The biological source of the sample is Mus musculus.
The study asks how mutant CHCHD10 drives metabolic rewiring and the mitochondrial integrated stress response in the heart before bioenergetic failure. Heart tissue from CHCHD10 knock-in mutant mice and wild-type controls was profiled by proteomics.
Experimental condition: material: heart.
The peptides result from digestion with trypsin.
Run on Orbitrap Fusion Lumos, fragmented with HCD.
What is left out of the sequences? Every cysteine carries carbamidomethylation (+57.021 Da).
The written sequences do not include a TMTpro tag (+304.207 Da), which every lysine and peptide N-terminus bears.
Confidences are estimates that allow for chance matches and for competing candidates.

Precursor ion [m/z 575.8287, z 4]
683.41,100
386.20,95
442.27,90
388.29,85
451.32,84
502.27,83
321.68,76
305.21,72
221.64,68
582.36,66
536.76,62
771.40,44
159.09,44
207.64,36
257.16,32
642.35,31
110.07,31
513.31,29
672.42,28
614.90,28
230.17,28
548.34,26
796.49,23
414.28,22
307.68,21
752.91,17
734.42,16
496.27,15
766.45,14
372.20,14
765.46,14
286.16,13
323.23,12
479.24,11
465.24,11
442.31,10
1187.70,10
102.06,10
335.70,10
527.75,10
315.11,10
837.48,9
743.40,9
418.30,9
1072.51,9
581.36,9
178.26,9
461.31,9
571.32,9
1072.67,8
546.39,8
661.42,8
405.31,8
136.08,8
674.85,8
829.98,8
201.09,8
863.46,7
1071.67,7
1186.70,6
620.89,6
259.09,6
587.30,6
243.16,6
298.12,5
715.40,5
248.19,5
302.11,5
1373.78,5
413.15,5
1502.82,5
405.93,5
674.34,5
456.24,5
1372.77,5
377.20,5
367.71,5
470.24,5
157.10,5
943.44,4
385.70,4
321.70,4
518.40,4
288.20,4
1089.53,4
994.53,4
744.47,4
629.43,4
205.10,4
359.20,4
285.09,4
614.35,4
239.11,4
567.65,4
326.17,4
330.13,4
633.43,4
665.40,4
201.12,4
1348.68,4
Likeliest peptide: HAEEWDKITMK (firm, 99%)
Calculated mass: 2299.2816 Da; Matched intensity: 71%; Bonds covered: 10 of 10; Protein match: Amine oxidase [flavin-containing] A (Maoa, Q64133)
Ions assigned: 102.06 is imm. E, 110.07 is imm. H, 159.09 is imm. W, 201.09 is AE internal, 221.64 is b1 2+, 257.16 is b2 2+, 259.09 is EE internal, 302.11 is WD internal, 305.21 is cleaved tag, 321.68 is b3 2+, 330.13 is AEE internal, 377.20 is b4-H2O 2+, 386.20 is b4 2+, 414.28 is a1, 442.27 is b1, 451.32 is y1, 470.24 is b5-H2O 2+, 479.24 is b5 2+, 502.27 is b7 3+, 513.31 is b2, 518.40 is KI-CO internal, 527.75 is b6-H2O 2+, 536.76 is b6 2+, 546.39 is KI internal, 548.34 is DK internal, 582.36 is y2, 614.35 is a3, 614.90 is y5 2+, 642.35 is b3, 661.42 is DKI internal, 665.40 is y3-H2O, 672.42 is y6 2+, 683.41 is y3, 734.42 is WDK internal, 743.40 is a4, 752.91 is b7 2+, 765.46 is y7 2+, 771.40 is b4, 796.49 is y4, 829.98 is y8 2+, 863.46 is EWDK internal, 1072.51 is b6